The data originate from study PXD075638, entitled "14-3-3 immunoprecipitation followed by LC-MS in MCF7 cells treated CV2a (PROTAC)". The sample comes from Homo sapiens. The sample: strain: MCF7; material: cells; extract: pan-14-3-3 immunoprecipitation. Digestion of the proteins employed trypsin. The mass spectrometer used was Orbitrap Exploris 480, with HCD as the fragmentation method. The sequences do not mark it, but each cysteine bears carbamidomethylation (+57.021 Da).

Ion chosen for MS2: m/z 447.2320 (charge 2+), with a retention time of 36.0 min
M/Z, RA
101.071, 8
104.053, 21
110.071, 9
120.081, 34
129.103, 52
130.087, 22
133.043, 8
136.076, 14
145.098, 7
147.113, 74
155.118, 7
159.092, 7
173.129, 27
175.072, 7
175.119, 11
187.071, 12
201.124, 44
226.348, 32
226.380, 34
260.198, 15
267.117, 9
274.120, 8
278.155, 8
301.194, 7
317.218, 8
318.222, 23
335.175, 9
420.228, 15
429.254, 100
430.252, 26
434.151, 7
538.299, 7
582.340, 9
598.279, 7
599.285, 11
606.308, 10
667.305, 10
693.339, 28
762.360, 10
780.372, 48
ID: LSSWCLK
Confidence in the match: 99%
Modifications: only the fixed ones
Backbone bonds with an ion: 6 of 6
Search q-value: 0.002
Protein: Hamartin (TSC1, Q92574)
Residues: 161-167
Observed mass: 892.449 Da
Order taken from the database: none
Fragment matches:
129.10: y1-H2O
130.09: y1-NH3
133.04: C(cam) immonium
147.11: y1
159.09: W immonium
173.13: a2
201.12: b2
260.20: y2
420.23: y3
434.15: int SWC
606.31: y4
693.34: y5
762.36: y6-H2O
780.37: y6